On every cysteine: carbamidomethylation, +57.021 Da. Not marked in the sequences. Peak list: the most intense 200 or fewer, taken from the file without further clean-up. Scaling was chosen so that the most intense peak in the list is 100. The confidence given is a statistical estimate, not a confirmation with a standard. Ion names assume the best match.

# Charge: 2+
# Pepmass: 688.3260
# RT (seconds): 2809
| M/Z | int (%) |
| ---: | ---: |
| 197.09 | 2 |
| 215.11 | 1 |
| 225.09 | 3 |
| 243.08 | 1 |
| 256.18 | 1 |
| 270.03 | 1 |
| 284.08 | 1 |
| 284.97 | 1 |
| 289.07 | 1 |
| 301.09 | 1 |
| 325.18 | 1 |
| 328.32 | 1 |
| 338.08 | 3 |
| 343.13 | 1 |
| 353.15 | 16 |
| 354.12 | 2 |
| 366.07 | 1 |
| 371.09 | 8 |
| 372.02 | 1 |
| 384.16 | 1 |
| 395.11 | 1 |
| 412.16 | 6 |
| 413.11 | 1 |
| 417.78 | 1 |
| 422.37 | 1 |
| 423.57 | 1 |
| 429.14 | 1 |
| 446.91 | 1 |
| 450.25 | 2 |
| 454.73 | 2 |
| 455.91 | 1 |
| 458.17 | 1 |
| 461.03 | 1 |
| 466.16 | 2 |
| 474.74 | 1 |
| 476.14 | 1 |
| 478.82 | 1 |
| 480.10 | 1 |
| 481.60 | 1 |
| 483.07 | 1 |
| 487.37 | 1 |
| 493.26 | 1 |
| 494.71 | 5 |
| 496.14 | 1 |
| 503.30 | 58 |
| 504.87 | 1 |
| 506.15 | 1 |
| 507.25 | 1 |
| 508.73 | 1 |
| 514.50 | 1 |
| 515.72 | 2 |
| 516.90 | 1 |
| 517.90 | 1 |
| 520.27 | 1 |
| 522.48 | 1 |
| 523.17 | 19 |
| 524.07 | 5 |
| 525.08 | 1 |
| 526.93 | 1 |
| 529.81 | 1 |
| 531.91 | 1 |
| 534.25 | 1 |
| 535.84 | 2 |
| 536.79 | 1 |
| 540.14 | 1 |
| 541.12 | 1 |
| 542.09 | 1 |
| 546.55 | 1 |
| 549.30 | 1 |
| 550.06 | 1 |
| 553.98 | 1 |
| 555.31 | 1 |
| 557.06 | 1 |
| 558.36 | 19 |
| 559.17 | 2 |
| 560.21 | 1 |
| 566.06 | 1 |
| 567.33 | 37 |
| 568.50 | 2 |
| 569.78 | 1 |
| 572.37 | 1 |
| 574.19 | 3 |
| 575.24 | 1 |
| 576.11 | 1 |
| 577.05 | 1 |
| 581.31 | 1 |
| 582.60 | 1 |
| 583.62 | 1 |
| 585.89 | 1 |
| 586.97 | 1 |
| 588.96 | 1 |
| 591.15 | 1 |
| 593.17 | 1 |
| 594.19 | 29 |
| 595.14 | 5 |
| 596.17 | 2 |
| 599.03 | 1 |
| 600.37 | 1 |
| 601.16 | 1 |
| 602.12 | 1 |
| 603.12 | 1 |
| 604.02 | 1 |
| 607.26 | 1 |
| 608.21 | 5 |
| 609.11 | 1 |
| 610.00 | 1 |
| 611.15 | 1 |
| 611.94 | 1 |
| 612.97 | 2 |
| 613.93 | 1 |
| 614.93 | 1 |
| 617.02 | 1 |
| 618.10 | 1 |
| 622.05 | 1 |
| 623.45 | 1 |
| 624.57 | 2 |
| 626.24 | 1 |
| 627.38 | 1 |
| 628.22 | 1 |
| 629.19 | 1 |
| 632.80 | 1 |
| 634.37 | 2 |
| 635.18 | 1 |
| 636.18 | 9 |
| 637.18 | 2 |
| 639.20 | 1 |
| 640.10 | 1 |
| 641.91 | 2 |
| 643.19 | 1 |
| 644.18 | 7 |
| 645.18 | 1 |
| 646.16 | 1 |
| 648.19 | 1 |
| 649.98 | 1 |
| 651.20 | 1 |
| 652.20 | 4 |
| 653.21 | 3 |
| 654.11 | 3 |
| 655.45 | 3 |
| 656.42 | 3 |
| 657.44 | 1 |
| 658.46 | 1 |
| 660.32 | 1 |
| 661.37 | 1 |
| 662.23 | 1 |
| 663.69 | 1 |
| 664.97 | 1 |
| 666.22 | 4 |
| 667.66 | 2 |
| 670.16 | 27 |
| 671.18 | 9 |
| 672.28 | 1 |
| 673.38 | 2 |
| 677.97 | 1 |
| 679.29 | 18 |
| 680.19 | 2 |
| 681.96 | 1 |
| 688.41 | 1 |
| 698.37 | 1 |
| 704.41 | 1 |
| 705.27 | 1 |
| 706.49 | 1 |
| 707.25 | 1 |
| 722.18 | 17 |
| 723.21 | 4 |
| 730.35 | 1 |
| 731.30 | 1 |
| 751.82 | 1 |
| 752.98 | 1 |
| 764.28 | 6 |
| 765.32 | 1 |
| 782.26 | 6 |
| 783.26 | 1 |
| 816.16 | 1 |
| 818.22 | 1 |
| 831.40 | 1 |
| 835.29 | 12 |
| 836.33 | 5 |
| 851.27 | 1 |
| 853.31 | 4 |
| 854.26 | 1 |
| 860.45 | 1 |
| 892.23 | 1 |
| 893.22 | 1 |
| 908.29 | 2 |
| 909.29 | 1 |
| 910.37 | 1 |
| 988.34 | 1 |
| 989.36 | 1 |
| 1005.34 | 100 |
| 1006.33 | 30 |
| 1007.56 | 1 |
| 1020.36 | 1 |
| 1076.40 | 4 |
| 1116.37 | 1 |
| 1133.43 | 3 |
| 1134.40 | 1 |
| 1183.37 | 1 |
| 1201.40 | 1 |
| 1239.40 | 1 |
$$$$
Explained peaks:
338.08 → y2 +M[+31.9898]R
466.16 → y3 +Q
523.17 → y4 +G
594.19 → y5 +A
722.18 → y6 +Q
908.29 → y7 +W
1005.34 → y8 +P
503.30 → y8^2
1133.43 → y9 +Q
567.33 → y9^2
371.09 → b3 +EIQ
654.11 → b5 +PW
782.26 → b6 +Q
853.31 → b7 +A
225.09 → b2-H2O
353.15 → b3-H2O
450.25 → b4-H2O
636.18 → b5-H2O
764.28 → b6-H2O
835.29 → b7-H2O
679.29 → precursor-H2O^2
354.12 → b3-H2O 13C
372.02 → b3 13C
524.07 → y4 13C
595.14 → y5 13C
723.21 → y6 13C
765.32 → b6-H2O 13C
783.26 → b6 13C
854.26 → b7 13C
909.29 → y7 13C
1006.33 → y8 13C
1134.40 → y9 13C
Candidate peptides:
  EIQPWQAGQM[+31.9898]R 0.90
Calculated mass: 1374.6350 Da
Error: +1.8 ppm
Backbone bonds with an ion: 8 of 10
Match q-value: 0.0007
Organism: Escherichia coli

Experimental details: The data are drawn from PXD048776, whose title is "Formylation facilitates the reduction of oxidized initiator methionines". The material is from Escherichia coli. The sample: method: C18 nanoLC, Orbitrap Fusion Lumos, positive mode, DDA CID. Proteolysis was carried out with trypsin. Method used for fragmentation: CID. MS2 resolution: low (0.5 m/z tolerance).